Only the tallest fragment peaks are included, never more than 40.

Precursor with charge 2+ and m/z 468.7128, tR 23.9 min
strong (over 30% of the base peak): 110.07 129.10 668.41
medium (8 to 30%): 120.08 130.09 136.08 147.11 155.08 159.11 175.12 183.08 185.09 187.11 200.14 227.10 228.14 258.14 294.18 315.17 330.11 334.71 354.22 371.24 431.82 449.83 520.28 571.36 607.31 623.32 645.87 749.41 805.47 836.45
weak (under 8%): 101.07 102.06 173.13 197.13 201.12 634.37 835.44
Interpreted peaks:
147.11	y1
294.18	y2
520.28	y4
607.31	y5
183.08	b2
330.11	b3
129.10	y1-18
130.09	y1-17
155.08	a2
101.07	immonium Q
102.06	immonium E
120.08	immonium F
Sequence: (pyro)-QAM(ox)SPEFK, 99%
Chemical formula: C41H61N9O14S | Calculated monoisotopic mass: 935.4059 Da | Mass error: +5.5 ppm | Bonds covered: 5 of 7 | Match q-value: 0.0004 | Source protein: Serine hydroxymethyltransferase, mitochondrial (SHM1, P37292) | Protein positions: 325-332 | Taxon: Saccharomyces cerevisiae | Neutral mass: 935.411 Da
Likely co-fragmented peptide: IKEDIHPSLPVR [z=3] - y1 175.12, y3 371.24, y5 571.36, y6 668.41, y7 805.47

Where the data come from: Species sampled: Saccharomyces cerevisiae. Sample conditions: material: mitochondria; genotype: wild type; method: Orbitrap Exploris 480, DDA positive mode. The proteins underwent trypsin digestion. Fragment ions were generated by HCD.